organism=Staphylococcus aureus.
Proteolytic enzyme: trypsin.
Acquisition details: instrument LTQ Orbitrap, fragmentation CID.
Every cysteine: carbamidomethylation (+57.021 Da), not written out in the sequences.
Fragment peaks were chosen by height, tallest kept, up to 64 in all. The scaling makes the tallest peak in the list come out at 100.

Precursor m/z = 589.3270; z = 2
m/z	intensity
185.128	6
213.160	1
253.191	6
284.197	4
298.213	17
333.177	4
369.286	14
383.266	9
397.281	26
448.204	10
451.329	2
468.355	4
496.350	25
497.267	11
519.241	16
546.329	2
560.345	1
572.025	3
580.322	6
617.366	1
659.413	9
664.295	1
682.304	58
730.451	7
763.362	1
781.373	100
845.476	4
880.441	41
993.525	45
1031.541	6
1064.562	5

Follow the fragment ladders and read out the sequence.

From precursor m/z 589.3270 and charge 2+, the neutral mass comes to 1176.639 Da.

y ladder from the C-terminus, baseline water + proton = 19.018:
y(n) 333.177: +314.159 = possibly K + W (order not shown)
y(n) 448.204: +115.027 = D
y(n) 519.241: +71.037 = A
y(n) 682.304: +163.063 = Y
y(n) 781.373: +99.069 = V
y(n) 880.441: +99.068 = V
y(n) 993.525: +113.084 = L/I
y(n) 1064.562: +71.037 = A
MH+ exceeds the last y ion by 113.08, corresponding to L/I

The b ions, taken from the N-terminus, build up from a proton (1.007):
b2 185.128: +184.121 = possibly A + L/I (order not shown)
b3 298.213: +113.085 = L/I
b4 397.281: +99.068 = V
b5 496.350: +99.069 = V
b6 659.413: +163.063 = Y
b7 730.451: +71.038 = A
b8 845.476: +115.025 = D
b(n) 1031.541: +186.065 = possibly W, or A + D, or E + G (order not shown)
MH+ less water exceeds the last b ion by 128.10, corresponding to K

So far the sequence reads LALVVYAD{186.065}K, with masses in place of the unread parts. Each L may be isoleucine.

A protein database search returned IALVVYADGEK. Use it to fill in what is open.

186.065: GE, 186.064 by calculation
The peptide's calculated mass is 1176.639 Da.

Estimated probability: 99%
Annotation: b2 at 185.13; int. LV at 213.16; int. ALV at 284.20; b3 at 298.21; y3 at 333.18; a4 at 369.29; int. ALVV at 383.27; b4 at 397.28; y4 at 448.20; a5 at 468.36; b5 at 496.35; y9++ at 497.27; y5 at 519.24; prec-H2O++ at 580.32; b6 at 659.41; y6-H2O at 664.30; y6 at 682.30; b7 at 730.45; y7-H2O at 763.36; y7 at 781.37; b8 at 845.48; y8 at 880.44; y9 at 993.53; b10 at 1031.54; y10 at 1064.56